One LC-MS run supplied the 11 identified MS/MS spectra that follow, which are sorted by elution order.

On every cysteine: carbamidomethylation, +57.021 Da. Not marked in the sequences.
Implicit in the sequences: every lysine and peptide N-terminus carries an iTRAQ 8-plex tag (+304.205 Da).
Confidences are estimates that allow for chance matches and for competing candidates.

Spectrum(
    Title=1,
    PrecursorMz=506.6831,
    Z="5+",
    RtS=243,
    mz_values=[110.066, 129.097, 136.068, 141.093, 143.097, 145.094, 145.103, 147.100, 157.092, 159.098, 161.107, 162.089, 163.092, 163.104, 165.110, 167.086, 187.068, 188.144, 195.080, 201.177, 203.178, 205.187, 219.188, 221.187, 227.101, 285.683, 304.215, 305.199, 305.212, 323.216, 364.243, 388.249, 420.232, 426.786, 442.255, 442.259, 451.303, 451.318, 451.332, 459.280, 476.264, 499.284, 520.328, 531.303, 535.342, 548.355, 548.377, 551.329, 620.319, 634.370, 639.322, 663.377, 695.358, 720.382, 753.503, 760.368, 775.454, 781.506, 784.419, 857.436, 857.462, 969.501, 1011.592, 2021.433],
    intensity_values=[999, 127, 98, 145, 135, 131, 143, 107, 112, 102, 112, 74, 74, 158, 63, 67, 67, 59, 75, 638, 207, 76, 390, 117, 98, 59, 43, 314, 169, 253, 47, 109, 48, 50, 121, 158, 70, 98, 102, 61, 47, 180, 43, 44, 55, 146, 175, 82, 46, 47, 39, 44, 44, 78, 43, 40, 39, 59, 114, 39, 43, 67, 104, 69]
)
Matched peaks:
  451.318 y1
  548.377 y2
  634.370 y6++
  499.284 b2
  784.419 b5
  969.501 b7
  305.212 intact tag
Peptide call: HGVADANVGHGKDDPK
Certainty: 0.90
Elemental formula: C88[13C]21H177N32[15N]3O33
Monoisotopic mass: 2528.3864 Da
Mass error: -2.9 ppm
Explained intensity: 11%
Bond coverage: 6 of 15
Measured neutral mass: 2528.379 Da
Residues the ladder does not order: H1-G2, V3-D5, A6-N7, V8-H10, G11-D14

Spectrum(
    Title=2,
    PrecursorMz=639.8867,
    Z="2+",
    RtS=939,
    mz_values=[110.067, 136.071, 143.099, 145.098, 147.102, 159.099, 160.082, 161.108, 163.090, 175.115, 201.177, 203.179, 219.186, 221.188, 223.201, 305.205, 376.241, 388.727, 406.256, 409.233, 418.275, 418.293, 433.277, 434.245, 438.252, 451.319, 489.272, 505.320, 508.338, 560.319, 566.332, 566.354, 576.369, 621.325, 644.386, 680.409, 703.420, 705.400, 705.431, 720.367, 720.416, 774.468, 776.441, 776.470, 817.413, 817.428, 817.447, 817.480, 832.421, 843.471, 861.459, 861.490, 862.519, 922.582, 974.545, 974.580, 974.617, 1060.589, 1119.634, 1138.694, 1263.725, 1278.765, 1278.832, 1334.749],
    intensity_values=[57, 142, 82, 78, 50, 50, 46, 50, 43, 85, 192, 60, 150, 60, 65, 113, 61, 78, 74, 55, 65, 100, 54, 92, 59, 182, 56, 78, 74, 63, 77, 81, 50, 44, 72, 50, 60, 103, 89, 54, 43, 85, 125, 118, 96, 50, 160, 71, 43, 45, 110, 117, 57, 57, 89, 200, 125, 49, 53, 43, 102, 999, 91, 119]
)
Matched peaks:
  175.115 y1
  489.272 y4
  560.319 y5
  861.490 y8
  418.293 b1
  505.320 b2
  843.471 y8-H2O
  1278.765 parent
Peptide call: ISTIASVQR
Certainty: 0.90
Elemental formula: C48[13C]7H99N16[15N]O17
Monoisotopic mass: 1277.7610 Da
Mass error: -1.7 ppm
Explained intensity: 25%
Bond coverage: 5 of 8
Measured neutral mass: 1277.759 Da
Residues the ladder does not order: T3-I4, S6-Q8

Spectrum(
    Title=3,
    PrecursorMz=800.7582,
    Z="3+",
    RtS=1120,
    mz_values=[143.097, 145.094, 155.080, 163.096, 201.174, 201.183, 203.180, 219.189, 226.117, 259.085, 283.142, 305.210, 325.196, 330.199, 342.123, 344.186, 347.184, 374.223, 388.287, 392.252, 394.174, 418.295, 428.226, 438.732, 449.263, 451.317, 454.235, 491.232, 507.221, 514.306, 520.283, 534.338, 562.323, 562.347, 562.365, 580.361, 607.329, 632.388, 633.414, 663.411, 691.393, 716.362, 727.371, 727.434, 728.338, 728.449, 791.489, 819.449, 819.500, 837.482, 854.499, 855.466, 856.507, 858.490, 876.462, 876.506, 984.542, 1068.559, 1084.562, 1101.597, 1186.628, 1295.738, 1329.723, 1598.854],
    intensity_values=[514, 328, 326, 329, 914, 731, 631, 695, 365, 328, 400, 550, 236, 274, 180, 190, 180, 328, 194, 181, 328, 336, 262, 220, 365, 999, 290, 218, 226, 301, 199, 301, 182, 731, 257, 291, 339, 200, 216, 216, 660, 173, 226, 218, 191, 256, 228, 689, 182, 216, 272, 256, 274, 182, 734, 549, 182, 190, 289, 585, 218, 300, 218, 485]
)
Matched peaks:
  451.317 y1
  580.361 y2
  727.434 y3
  984.542 y5
  392.252 b1
  449.263 b2
  562.347 b3
  691.393 b4
  819.449 b5
  876.462 b6
  1101.597 b8
  837.482 y4-H2O
  1084.562 b8-NH3
  283.142 internal-QGP
  305.210 intact tag
Peptide call: SGIEQGPQIDSEQFEK
Certainty: 0.99
Elemental formula: C90[13C]14H166N26[15N]2O36
Monoisotopic mass: 2399.2430 Da
Mass error: +4.1 ppm
Explained intensity: 32%
Bond coverage: 11 of 15
Measured neutral mass: 2399.253 Da
Residues the ladder does not order: P7-Q8, I9-S11, E12-Q13

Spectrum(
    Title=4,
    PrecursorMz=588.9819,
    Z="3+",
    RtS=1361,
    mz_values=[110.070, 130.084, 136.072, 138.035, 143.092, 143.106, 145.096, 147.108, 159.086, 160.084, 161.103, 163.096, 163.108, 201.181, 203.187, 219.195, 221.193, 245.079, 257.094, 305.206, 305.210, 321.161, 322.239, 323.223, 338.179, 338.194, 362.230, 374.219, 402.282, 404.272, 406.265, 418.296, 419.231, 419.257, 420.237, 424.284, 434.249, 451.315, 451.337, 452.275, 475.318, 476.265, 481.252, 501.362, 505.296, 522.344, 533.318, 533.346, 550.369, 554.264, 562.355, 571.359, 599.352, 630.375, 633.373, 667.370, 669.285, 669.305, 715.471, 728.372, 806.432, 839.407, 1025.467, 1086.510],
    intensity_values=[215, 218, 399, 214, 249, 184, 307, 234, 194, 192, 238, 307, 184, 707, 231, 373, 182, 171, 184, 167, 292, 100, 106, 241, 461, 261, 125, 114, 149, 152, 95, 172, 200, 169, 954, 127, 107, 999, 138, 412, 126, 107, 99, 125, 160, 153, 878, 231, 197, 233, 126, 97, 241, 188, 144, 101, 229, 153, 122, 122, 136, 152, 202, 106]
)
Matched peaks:
  451.315 y1
  452.275 b1
  599.352 b2
  1086.510 b6
  424.284 a1
  571.359 a2
Peptide call: FFEQDDEVK
Certainty: 0.90
Elemental formula: C66[13C]14H121N17[15N]2O25
Monoisotopic mass: 1763.9191 Da
Mass error: +2.7 ppm
Explained intensity: 13%
Bond coverage: 4 of 8
Measured neutral mass: 1763.924 Da
Residues the ladder does not order: E3-D6, E7-V8

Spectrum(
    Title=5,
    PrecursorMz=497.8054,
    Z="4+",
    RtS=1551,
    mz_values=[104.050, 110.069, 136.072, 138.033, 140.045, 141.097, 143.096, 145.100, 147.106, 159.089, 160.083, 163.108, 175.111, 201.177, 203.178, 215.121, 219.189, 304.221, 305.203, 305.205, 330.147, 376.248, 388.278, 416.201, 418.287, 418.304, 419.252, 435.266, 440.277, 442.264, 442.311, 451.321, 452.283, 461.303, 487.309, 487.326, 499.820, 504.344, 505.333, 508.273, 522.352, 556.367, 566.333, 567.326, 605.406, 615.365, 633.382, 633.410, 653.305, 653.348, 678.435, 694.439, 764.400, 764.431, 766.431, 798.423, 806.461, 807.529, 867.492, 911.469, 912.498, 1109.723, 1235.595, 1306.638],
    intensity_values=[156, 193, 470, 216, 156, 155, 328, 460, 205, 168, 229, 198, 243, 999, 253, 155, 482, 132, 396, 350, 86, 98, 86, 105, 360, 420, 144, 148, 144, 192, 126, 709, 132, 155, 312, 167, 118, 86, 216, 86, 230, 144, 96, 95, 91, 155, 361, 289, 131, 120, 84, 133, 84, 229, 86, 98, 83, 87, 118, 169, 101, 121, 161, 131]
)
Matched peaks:
  451.321 y1
  442.311 y2++
  499.820 y3++
  556.367 y4++
  678.435 y6++
  418.304 b1
  505.333 b2
  633.382 b3
  764.431 b4
  487.326 b2-H2O
  615.365 b3-H2O
Peptide call: LSQMILDKK
Certainty: 0.90
Elemental formula: C68[13C]21H158N21[15N]3O23S
Monoisotopic mass: 1987.2268 Da
Mass error: -17.2 ppm
Explained intensity: 21%
Bond coverage: 8 of 8
Measured neutral mass: 1987.192 Da
Residues the ladder does not order: none

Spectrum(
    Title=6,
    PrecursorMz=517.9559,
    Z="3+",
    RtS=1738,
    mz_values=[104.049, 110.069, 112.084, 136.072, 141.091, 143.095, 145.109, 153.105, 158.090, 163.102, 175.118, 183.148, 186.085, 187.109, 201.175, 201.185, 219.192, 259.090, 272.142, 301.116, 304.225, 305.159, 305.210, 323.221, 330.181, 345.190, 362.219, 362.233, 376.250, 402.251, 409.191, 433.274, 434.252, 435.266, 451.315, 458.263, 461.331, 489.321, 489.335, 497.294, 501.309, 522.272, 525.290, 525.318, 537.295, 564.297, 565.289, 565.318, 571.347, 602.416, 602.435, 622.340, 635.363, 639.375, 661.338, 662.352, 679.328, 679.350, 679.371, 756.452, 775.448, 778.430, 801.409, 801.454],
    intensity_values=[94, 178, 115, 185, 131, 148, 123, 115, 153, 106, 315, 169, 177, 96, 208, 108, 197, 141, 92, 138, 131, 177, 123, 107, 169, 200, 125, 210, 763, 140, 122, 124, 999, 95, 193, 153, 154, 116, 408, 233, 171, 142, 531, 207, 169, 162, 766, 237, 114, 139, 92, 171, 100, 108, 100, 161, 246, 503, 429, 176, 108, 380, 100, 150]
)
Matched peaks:
  175.118 y1
  402.251 y3
  501.309 y4
  801.409 y7
  362.233 b1
  525.290 b2
  158.090 y1-NH3
  497.294 a2
  136.072 imm Y
  305.210 intact tag
Peptide call: GYILGQDVLNR
Certainty: 0.90
Elemental formula: C62[13C]7H114N19[15N]O20
Monoisotopic mass: 1550.8723 Da
Mass error: -17.0 ppm
Explained intensity: 16%
Bond coverage: 6 of 10
Measured neutral mass: 1550.846 Da
Residues the ladder does not order: G5-D7, L9-N10

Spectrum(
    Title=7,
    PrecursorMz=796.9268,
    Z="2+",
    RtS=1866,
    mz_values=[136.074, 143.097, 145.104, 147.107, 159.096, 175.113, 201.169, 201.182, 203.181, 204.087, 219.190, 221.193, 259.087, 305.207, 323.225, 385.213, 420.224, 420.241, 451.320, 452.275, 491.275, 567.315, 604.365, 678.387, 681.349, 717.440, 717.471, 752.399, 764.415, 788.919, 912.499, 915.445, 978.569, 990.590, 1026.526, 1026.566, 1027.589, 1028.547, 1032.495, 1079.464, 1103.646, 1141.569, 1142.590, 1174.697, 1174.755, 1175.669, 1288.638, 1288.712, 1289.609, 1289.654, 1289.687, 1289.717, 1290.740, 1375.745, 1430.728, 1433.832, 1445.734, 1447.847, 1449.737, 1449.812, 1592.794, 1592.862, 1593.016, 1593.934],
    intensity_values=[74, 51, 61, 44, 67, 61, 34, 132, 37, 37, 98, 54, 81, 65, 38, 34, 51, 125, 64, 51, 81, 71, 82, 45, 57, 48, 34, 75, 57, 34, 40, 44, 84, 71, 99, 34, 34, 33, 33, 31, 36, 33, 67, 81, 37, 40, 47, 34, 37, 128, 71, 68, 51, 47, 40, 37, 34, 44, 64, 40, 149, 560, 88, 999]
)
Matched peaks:
  678.387 y5
  912.499 y7
  1026.526 y8
  1141.569 y9
  452.275 b1
  567.315 b2
  681.349 b3
  752.399 b4
  915.445 b5
  385.213 y3-NH3
  1288.638 b8-NH3
  136.074 imm Y
Peptide call: FDNAYYINLR
Certainty: 0.90
Elemental formula: C67[13C]7H109N18[15N]O20
Monoisotopic mass: 1591.8301 Da
Mass error: +5.6 ppm
Explained intensity: 13%
Bond coverage: 5 of 9
Measured neutral mass: 1591.839 Da
Residues the ladder does not order: Y6-R10

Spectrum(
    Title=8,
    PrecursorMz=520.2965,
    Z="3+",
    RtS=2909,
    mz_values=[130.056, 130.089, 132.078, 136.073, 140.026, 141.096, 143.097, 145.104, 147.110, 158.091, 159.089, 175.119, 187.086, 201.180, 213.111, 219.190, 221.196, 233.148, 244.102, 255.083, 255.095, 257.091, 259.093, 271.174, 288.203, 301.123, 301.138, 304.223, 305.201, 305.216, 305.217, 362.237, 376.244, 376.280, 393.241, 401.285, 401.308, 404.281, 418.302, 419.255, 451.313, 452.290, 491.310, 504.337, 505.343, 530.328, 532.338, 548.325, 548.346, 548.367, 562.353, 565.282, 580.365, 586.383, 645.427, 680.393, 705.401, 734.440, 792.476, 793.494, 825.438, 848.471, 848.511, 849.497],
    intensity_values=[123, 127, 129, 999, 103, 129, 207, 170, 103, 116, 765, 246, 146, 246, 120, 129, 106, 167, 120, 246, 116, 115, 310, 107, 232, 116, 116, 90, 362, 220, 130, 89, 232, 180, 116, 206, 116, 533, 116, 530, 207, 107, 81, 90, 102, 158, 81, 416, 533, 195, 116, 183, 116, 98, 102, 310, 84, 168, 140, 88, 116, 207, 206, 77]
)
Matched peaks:
  175.119 y1
  288.203 y2
  401.285 y3
  548.346 y4
  734.440 y5
  848.471 y7
  404.281 b1
  491.310 b2
  548.325 b3
  825.438 b6
  158.091 y1-NH3
  271.174 y2-NH3
  530.328 b3-H2O
  376.280 a1
  136.073 imm Y
  159.089 imm W
Peptide call: VSGYGGWFLLR
Certainty: 0.99
Elemental formula: C68[13C]7H111N18[15N]O17
Monoisotopic mass: 1557.8611 Da
Mass error: +4.2 ppm
Explained intensity: 40%
Bond coverage: 9 of 10
Measured neutral mass: 1557.868 Da
Residues the ladder does not order: none

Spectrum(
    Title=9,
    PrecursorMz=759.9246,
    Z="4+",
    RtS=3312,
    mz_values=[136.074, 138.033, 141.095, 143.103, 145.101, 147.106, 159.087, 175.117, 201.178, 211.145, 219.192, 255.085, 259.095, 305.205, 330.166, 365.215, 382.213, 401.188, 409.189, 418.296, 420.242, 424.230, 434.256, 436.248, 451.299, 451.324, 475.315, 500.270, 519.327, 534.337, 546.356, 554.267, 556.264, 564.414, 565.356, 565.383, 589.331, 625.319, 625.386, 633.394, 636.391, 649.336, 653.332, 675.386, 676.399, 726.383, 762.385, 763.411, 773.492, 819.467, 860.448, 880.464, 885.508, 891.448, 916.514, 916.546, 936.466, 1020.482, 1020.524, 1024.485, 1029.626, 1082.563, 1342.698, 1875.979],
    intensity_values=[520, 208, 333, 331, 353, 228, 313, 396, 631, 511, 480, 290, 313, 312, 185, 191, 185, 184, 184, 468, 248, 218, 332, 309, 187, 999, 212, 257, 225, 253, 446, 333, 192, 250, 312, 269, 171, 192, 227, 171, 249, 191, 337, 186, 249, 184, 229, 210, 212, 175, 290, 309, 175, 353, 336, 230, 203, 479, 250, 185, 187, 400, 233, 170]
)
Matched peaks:
  451.324 y1
  565.356 y2
  636.391 y3
  434.256 b1
  762.385 b4
  891.448 b5
  1020.482 b6
Peptide call: EVNDEEPLFPAVPILNATFANK
Certainty: 0.90
Elemental formula: C125[13C]14H218N32[15N]2O41
Monoisotopic mass: 3035.6429 Da
Mass error: +8.7 ppm
Explained intensity: 16%
Bond coverage: 7 of 21
Measured neutral mass: 3035.669 Da
Residues the ladder does not order: V2-D4, P7-F19

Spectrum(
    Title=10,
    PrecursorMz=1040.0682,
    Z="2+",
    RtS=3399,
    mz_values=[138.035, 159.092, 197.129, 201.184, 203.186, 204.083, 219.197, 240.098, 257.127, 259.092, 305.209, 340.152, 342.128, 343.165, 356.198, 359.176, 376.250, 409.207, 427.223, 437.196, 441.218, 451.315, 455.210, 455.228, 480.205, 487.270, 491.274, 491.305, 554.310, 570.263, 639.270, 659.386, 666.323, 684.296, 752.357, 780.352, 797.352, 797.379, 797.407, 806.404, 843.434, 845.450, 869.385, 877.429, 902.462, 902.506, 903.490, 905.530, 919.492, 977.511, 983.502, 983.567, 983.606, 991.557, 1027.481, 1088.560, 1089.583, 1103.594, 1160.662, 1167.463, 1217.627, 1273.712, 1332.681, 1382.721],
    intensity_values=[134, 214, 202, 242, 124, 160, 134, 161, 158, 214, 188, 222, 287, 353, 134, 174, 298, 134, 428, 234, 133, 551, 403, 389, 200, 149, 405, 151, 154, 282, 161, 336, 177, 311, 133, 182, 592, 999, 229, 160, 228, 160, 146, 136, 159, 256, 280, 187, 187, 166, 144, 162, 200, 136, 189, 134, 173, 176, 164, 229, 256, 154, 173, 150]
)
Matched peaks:
  877.429 y8
  1089.583 y10
  1273.712 y12
  376.250 b1
  491.274 b2
  806.404 b4
  919.492 b5
  1103.594 b7
  843.434 y15-H2O++
  159.092 imm W
Peptide call: ADWELALVETASNLSR
Certainty: 0.90
Elemental formula: C84[13C]7H147N24[15N]O30
Monoisotopic mass: 2078.0951 Da
Mass error: +12.9 ppm
Explained intensity: 15%
Bond coverage: 7 of 15
Measured neutral mass: 2078.122 Da
Residues the ladder does not order: W3-E4, E9-R16

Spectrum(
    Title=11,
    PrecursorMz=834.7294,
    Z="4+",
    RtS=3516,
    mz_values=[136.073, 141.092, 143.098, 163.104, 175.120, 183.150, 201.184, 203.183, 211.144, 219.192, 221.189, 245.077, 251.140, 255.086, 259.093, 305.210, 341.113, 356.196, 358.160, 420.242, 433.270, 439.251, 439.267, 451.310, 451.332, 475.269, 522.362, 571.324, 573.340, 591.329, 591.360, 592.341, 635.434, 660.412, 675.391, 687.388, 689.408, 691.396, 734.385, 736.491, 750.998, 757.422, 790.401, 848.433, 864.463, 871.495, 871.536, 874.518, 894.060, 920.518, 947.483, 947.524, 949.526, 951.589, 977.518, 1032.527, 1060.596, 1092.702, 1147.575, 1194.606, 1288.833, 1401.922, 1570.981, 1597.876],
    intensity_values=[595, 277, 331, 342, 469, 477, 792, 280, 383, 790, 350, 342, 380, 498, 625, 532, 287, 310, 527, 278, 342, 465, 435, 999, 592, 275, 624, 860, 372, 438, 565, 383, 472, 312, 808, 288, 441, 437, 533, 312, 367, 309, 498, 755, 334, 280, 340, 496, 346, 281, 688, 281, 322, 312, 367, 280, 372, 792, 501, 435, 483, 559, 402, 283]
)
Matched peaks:
  175.120 y1
  571.324 y5
  734.385 y6
  1194.606 y10
  433.270 b1
  660.412 b3
  1092.702 b4
  1288.833 b6
  1401.922 b7
  750.998 b8++
  894.060 b11++
  356.196 y3-NH3
  136.073 imm Y
Peptide call: QLNKPVIVASQLLESMIEYPTPTR
Certainty: 0.90
Elemental formula: C136[13C]14H251N37[15N]2O43S
Monoisotopic mass: 3334.8784 Da
Mass error: +3.0 ppm
Explained intensity: 22%
Bond coverage: 11 of 23
Measured neutral mass: 3334.888 Da
Residues the ladder does not order: L2-N3, P5-V6, A9-Q11, L12-E14, S15-E18, P20-T23

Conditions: Sample from Arachis hypogaea. Proteomic identification and quantitation of peanut shells under different treatment conditions. Samples were iTRAQ-labelled, pooled into two multiplexed sets, and each set was separated into high-pH reversed-phase fractions analysed by LC-MS/MS. Experimental condition: run type: fraction series; material: shell; extract: high-pH reversed-phase peptide fraction; itraq channels: mixed treatment conditions. Proteins were digested with trypsin. Source instrument: TripleTOF 5600.